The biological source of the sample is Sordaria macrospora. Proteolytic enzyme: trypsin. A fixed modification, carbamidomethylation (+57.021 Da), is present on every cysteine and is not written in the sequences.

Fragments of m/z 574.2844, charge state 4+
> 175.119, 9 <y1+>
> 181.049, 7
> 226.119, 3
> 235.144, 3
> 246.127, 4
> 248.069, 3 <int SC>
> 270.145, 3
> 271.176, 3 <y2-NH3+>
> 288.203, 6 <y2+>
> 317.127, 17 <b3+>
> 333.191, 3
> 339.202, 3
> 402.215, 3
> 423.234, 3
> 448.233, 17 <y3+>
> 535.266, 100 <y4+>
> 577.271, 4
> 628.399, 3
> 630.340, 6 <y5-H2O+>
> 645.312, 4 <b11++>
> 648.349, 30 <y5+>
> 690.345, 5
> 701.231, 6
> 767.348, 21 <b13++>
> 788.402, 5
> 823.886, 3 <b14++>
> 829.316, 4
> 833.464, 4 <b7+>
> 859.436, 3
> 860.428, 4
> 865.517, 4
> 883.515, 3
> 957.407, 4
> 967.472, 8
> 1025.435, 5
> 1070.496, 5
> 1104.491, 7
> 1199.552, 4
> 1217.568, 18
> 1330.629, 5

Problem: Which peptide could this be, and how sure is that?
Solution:
  VGCIFKKPEDDEDLLSCLR [near certain, 99%]

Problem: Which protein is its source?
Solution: Carboxylesterase type B domain-containing protein (SMACR_05619, A0A8S8ZQJ7), residues 297 to 315.

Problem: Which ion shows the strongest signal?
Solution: The signal at m/z 535.266 corresponds to y4+, namely the last 4 residues (SCLR), charge 1+.

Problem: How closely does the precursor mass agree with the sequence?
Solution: Error in ppm: +0.1 (calculated m/z 574.2843).